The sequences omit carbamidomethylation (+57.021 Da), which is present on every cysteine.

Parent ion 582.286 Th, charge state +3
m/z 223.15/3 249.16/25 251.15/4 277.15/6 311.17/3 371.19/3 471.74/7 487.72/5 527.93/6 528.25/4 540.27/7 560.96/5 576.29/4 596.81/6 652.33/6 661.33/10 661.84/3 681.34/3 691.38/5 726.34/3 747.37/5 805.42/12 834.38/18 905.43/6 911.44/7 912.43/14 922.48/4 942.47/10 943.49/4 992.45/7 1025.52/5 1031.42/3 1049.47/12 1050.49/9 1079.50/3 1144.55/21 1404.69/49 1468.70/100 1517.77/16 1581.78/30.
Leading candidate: YLM[+15.9949]ELHHNSTSQLR
Match confidence: 99%
Close rivals: -
Formula: C74H117N23O24S; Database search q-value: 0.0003; Protein: Splicing factor 3A subunit 3 (noi, O46106); Protein's organism: Drosophila melanogaster; Residues whose order the peaks leave open: S9-R14
Annotation: a_2 = 249.16, b_2 = 277.15, y_8^2 = 471.74, y_13^3 = 527.93, y_9^2 = 540.27, prec-64^3 = 560.96, prec-18^3 = 576.29, y_10^2 = 596.81, y_11-18^2 = 652.33, y_11^2 = 661.33, y_6 = 691.38, y_12-17^2 = 726.34, y_7 = 805.42, y_8 = 942.47, y_12-64 = 1404.69, y_12 = 1468.70, y_13 = 1581.78

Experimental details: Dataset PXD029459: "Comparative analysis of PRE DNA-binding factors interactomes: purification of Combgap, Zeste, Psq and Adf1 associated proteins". Biological source: Drosophila melanogaster. Protease: trypsin. Mass spectrometer used: Orbitrap Fusion Lumos.